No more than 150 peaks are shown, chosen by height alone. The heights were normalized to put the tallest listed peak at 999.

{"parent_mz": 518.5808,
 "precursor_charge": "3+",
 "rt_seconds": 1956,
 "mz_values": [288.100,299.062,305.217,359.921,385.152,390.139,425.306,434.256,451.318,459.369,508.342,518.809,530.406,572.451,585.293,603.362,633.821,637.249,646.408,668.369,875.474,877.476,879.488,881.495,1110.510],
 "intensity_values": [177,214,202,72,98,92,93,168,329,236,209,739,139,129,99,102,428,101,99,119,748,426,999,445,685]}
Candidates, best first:
* [Acetyl]-MNPNC[Carbamidomethyl]ARC[Carbamidomethyl]GK[TMTpro] (confidence 99%)
Chemical formula: C55[13C]7H105N19[15N]2O19S3; Calculated monoisotopic mass: 1552.7233 Da; Matched intensity: 20%; Bonds covered: 5 of 9; Source protein: LIM and SH3 domain protein 1 (LASP1, Q14847); Protein positions: 1-10; Order not shown by the fragments: M1-N2, N4-R7
Peak labels:
| m/z | ion |
|---|---|
| 633.82 | y8++ |
| 451.32 | y1 |
| 508.34 | y2 |
| 288.10 | b2 |
| 668.37 | y3 |
| 585.29 | y7++ |
| 385.15 | b3 |

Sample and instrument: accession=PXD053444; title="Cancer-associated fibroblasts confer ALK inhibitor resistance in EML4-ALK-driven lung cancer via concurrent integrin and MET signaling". Biological source: Homo sapiens. Recorded for this sample: run type: fraction series; extract: whole proteome (no phospho-enrichment); tmt channels: vehicle (DMSO) or ALK inhibitor (AL1), monoculture or coculture with fibroblasts, 4 replicates each; fraction: 10. The digesting enzyme was trypsin. Run on Q Exactive.